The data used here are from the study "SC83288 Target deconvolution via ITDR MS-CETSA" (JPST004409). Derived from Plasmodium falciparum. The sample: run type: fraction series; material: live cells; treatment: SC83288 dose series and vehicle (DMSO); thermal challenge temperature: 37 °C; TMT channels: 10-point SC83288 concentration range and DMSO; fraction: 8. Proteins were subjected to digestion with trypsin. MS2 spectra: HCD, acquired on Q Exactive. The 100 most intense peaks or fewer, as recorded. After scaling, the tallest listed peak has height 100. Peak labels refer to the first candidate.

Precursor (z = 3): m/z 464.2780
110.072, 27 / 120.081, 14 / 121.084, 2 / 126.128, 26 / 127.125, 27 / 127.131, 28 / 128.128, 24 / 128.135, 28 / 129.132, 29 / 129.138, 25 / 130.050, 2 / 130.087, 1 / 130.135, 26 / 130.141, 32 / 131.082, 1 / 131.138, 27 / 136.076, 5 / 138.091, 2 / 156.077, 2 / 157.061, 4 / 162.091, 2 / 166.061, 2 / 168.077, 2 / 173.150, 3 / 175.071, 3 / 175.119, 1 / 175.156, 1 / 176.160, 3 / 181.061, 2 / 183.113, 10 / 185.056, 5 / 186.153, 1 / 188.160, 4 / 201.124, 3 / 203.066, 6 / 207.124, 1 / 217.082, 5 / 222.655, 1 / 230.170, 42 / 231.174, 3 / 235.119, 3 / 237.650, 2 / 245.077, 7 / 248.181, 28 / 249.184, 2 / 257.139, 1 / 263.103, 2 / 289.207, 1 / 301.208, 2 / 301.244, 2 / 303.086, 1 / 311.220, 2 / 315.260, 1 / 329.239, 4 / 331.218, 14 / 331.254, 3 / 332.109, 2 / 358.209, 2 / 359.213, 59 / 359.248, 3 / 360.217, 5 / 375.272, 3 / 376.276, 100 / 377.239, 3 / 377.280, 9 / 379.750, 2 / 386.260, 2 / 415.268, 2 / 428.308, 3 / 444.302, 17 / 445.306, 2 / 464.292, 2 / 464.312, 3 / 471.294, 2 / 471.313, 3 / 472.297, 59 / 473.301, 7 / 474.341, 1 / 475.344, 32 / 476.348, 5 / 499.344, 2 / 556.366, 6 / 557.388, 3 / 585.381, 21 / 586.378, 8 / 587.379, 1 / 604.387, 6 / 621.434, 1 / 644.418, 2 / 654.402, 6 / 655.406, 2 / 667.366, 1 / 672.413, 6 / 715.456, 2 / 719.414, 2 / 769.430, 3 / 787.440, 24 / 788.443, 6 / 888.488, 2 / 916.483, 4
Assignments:
y1	376.276
y2	475.344
y3	604.387
y4	719.414
b1	359.213
b2	472.297
b3	585.381
b4	672.413
b5	787.440
b6	916.483
y1-NH3	359.248
y3-H2O	586.378
b4-H2O	654.402
b5-H2O	769.430
a1	331.218
a2	444.302
a3	557.388
a4	644.418
a6	888.488
int(SD-CO)	175.071
int(LS-H2O)	183.113
int(SD-H2O)	185.056
int(LS)	201.124
int(SD)	203.066
int(DE-CO)	217.082
int(DE)	245.077
int(SDE)	332.109
cleaved tag	230.170
reporter	126.128
reporter	127.125
reporter	127.131
reporter	128.128
reporter	128.135
reporter	129.132
reporter	129.138
reporter	130.135
reporter	130.141
reporter	131.138
cleaved tag isotope	231.174
b1 isotope	360.217
y1 isotope	377.280
a2 isotope	445.306
b2 isotope	473.301
y2 isotope	476.348
y3-H2O isotope	587.379
b4-H2O isotope	655.406
b5 isotope	788.443
Candidates:
* [TMT6plex]-EILSDEVK[TMT6plex] 0.99
Formula: C56[13C]8H109N11[15N]2O20 | Calculated mass: 1389.8121 Da | Precursor mass error: +0.1 ppm | Intensity explained: 81% | Cleavages seen: 7 of 7 | Protein match: Pyridoxal 5'-phosphate synthase subunit PDX2 (PDX2, Q8IIK4) | Location: 160-167 | Taxon: Plasmodium falciparum | Measured neutral mass: 1389.812 Da | Stretches of unproven order: none